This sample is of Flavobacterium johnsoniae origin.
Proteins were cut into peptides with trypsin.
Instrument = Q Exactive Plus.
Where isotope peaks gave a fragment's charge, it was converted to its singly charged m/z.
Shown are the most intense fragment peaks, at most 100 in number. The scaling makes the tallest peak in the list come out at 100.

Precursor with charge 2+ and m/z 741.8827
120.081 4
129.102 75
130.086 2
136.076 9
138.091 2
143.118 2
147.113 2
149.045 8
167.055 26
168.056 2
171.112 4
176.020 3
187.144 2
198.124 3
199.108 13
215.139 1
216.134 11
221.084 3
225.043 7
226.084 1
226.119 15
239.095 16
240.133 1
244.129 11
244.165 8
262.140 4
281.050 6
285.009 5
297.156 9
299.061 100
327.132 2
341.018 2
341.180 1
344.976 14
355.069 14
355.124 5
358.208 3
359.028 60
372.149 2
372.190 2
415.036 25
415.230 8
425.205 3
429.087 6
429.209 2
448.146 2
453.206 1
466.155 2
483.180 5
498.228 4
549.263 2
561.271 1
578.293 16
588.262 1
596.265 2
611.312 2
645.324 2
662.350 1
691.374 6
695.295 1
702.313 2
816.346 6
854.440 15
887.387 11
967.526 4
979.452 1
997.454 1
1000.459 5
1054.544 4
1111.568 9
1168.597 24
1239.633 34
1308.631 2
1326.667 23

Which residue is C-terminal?
K (lysine).

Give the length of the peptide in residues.
Its length is 14 residues.

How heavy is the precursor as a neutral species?
1481.751 Da, calculated as (m/z − 1.00728) × 2.

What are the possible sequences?
[+57.0215]-VSAGGSIYIYGNPK (strong, 85%)

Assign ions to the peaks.
y1 (147.113); y2 (244.165); y3 (358.208); y4 (415.230); y5 (578.293); y6 (691.374); y7 (854.440); y8 (967.526); y10 (1111.568); y11 (1168.597); y12 (1239.633); y13 (1326.667); b2 (244.129); b4 (372.190); b5 (429.209); y1-NH3 (130.086); y3-NH3 (341.180); y5-NH3 (561.271); b2-H2O (226.119); b3-H2O (297.156); b6-H2O (498.228); b7-H2O (611.312); a1 (129.102); a2 (216.134); imm(Y) (136.076)

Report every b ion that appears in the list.
b2, b4 and b5.

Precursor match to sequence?
-0.4 ppm, based on a calculated m/z of 741.8830.